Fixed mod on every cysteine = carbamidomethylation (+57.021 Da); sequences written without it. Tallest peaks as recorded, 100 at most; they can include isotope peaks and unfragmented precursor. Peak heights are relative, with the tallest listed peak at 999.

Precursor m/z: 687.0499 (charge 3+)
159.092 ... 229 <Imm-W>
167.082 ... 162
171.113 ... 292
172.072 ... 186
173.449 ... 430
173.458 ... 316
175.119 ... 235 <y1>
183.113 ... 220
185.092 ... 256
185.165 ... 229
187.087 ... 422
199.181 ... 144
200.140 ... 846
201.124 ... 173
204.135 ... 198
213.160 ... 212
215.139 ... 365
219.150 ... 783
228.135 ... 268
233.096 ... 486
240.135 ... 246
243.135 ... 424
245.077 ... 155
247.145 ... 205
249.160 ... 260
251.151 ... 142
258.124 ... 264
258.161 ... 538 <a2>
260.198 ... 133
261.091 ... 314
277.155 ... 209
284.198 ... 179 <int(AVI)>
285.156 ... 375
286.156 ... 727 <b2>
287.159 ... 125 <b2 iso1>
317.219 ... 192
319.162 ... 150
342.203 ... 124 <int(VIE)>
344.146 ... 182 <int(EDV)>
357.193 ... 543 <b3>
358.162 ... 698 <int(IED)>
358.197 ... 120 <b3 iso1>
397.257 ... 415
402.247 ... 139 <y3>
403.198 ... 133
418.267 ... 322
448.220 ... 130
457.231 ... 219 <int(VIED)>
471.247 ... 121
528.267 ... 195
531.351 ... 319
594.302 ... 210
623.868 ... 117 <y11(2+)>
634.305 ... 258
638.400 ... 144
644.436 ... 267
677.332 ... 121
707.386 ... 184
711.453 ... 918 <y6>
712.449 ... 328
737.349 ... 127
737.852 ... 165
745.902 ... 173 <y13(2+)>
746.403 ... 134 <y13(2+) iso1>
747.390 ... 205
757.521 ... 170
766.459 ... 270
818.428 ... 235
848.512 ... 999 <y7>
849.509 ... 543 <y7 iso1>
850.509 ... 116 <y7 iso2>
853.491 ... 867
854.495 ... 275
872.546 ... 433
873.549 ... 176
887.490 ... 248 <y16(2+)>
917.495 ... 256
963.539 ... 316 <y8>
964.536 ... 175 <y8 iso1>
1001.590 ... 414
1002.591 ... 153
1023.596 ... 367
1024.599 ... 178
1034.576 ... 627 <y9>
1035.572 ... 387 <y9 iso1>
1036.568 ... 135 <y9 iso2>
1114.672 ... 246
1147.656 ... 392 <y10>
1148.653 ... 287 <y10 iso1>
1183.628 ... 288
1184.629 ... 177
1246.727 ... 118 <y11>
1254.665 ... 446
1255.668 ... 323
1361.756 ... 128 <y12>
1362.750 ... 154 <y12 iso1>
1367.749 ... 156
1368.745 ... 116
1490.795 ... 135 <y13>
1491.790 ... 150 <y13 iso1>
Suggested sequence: VWAVIEDVIADHPVLLNR, secure, 99%
Mods: none | Theoretical neutral mass: 2058.1262 Da | Precursor mass error: +0.8 ppm | Share of listed intensity explained: 36% | Protein match: DNA-directed RNA polymerase subunit beta' (rpoC, Q8RHI7) | Position in protein: 397-414 | Taxon: Fusobacterium nucleatum | Observed mass: 2058.128 Da
Looks chimeric with: FVGNLYIACGISGALQHLK/3 at m/z 687.71, with 247.15 = b2, 260.20 = y2, 397.26 = y3, 638.40 = y5, 766.46 = y7, 853.49 = y8, 1023.60 = y10, 1183.63 = y11, 1254.67 = y12, 1367.75 = y13

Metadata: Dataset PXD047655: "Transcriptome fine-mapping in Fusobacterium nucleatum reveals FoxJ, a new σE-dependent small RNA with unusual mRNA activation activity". Taxonomy: Fusobacterium nucleatum subsp. nucleatum ATCC 23726. Recorded for this sample: strain: ATCC 23726; material: cells; genome: NZ_CP028109.1. Digestion enzyme: trypsin. Note that the data were acquired on Orbitrap Fusion with HCD fragmentation.